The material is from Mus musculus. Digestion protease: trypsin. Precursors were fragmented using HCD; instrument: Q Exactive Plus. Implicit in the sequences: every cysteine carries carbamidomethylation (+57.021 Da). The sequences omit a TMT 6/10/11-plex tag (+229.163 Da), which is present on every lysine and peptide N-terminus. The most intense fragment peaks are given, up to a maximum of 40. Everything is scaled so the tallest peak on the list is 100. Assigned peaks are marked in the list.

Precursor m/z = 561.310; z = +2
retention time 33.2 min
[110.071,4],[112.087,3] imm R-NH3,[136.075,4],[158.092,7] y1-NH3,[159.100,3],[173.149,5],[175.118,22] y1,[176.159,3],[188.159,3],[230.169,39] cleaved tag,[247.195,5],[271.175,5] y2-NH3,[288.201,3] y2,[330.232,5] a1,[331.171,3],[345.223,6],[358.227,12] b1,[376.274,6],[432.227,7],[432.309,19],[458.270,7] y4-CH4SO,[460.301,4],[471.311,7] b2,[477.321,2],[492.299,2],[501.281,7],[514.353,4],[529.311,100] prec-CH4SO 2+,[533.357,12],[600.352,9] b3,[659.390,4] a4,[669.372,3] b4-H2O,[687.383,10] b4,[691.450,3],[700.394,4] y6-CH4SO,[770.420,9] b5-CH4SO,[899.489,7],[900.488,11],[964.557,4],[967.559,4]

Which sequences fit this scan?
QLESM[+15.9949]IR - confident

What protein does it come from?
DNA replication licensing factor MCM6 (Mcm6, P97311), residues 620 to 626.

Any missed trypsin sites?
No, none.